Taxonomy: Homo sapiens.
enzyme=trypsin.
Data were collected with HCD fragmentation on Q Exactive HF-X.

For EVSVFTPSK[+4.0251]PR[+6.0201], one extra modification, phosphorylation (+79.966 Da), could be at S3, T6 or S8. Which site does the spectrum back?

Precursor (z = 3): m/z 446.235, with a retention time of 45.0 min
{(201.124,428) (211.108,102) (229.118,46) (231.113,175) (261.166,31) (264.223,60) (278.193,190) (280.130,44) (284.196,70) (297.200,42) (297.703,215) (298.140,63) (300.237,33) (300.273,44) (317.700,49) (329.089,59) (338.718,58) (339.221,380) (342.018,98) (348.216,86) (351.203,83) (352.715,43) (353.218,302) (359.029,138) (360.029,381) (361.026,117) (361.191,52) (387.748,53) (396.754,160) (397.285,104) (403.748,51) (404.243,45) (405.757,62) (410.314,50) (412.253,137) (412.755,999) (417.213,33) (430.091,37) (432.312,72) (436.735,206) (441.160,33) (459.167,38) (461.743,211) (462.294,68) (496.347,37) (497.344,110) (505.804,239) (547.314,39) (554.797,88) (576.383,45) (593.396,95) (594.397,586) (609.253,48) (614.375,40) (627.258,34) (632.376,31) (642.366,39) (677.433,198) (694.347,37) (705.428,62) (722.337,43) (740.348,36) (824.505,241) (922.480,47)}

T6 is the site: EVSVFT[+79.9663]PSK[+4.0251]PR[+6.0201]. Compatible with y5++ at 297.703, y4 at 497.344 and y5 at 594.397: T6. Not compatible: S8. There is a fit between y7++ at 461.743 and y7 at 922.480 and T6, and none between y7++ at 461.743 and y7 at 922.480 and S3.

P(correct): 0.99
Ions assigned: 201.124 (a2), 211.108 (b2-H2O), 229.118 (b2), 261.166 (y2-NH3), 278.193 (y2), 297.703 (y5++), 298.140 (b3-H2O), 329.089 (internal FT[+79.9663]), 339.221 (y6-H3PO4++), 410.314 (y3), 412.755 (y7-H3PO4++), 461.743 (y7++), 462.294 (y8-H3PO4++), 497.344 (y4), 505.804 (y9-H3PO4++), 554.797 (y9++), 576.383 (y5-H2O), 594.397 (y5), 677.433 (y6-H3PO4), 824.505 (y7-H3PO4), 922.480 (y7)